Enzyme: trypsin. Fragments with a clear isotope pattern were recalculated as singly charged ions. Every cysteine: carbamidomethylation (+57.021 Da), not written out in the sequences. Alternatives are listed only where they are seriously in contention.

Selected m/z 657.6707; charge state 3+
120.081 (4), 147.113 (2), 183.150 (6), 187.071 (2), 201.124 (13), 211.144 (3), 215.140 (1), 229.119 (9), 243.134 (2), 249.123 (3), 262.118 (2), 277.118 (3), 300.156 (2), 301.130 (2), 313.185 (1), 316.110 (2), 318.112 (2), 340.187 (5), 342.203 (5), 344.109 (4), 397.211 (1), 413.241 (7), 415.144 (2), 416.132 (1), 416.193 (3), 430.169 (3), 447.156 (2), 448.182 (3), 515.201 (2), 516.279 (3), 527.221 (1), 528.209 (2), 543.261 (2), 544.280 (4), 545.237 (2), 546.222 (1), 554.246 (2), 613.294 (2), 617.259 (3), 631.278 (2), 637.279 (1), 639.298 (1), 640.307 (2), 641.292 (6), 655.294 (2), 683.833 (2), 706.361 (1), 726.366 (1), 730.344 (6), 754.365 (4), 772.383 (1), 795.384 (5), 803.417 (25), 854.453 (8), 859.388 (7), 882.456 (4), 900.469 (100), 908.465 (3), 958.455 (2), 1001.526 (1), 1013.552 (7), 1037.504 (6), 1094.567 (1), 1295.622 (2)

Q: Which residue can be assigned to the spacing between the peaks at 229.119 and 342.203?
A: The gap equals 113.084 and corresponds to leucine or isoleucine (L/I), which has a residue mass of 113.084.

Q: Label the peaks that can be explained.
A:
147.113 y(1)+
706.361 y(6)+
803.417 y(7)+
900.469 y(8)+
1013.552 y(9)+
229.119 b(2)+
342.203 b(3)+
413.241 b(4)+
544.280 b(5)+
730.344 b(7)+
859.388 b(8)+
958.455 b(9)+
882.456 y(8)-H2O+
201.124 a(2)+
183.150 LP-CO internal
187.071 GE internal
211.144 LP internal
318.112 MGE internal
447.156 MGEE internal
554.246 PPETE internal
655.294 PPETET internal

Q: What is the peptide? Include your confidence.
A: DLLAMGEEVLPPETETVK, 0.99

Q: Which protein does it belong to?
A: DNA repair protein complementing XP-C cells homolog (LOC113508369, A0A7E5X1V4, Trichoplusia ni), residues 204 to 221.

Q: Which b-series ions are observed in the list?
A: b2, b3, b4, b5, b7, b8 and b9.

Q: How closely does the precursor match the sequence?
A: -0.8 ppm, based on a calculated m/z of 657.6712.